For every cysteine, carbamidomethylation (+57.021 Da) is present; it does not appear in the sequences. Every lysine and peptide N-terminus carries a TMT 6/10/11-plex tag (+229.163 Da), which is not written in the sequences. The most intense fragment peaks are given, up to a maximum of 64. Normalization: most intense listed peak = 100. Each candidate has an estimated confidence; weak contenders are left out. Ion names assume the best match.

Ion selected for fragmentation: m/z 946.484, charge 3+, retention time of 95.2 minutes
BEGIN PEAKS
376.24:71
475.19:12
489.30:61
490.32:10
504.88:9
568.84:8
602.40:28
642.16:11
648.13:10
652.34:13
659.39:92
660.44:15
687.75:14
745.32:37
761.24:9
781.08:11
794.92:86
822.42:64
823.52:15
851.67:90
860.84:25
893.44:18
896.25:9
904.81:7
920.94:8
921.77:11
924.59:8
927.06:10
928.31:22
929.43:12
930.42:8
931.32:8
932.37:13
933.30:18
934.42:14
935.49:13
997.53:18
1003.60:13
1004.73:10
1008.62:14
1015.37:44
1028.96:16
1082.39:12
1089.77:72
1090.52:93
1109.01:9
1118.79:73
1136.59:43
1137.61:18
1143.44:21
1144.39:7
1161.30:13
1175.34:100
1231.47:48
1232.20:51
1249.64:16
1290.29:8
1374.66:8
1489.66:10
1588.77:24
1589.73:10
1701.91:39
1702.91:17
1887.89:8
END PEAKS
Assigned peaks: y_1 +K 376.24, y_2 +L 489.30, y_3 +L 602.40, y_4 +G 659.39, y_5 +Y 822.42, y_7 +WQ 1136.59, y_7^2 568.84, y_8 +I 1249.64, y_15^2 1028.96, b_6 1015.37, b_7 +Q 1143.44, b_8^2 +C 652.34, b_9 +A 1374.66, b_9^2 687.75, b_10 +D 1489.66, b_10^2 745.32, b_11 +V 1588.77, b_11^2 794.92, b_12^2 +I 851.67, b_13 +W 1887.89, b_14^2 +Q 1008.62, b_15^2 +Y 1089.77, b_16^2 +G 1118.79, b_17^2 +L 1175.34, b_18^2 +L 1231.47, y_2 13C 490.32, y_4 13C 660.44, y_5 13C 823.52, y_7 13C 1137.61, b_7 13C 1144.39, b_11 13C 1589.73
Matches:
* YLCDAYQCADVIWQYGLLK, 99%
Theoretical neutral mass: 2836.4334 Da; Intensity explained: 67%; Bond coverage: 14 of 18; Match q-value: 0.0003; Protein's organism: Homo sapiens; Order not fixed by the main ion series: Y1-D4, A5-Y6

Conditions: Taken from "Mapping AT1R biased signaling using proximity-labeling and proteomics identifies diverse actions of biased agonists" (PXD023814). Origin (species): Homo sapiens. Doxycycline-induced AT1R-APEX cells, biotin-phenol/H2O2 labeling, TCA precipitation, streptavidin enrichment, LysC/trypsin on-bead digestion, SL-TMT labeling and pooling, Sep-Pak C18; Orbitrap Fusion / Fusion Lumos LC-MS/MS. Protein cleavage by trypsin. Fragment ions were generated by CID. MS2 resolution: low (0.5 m/z tolerance).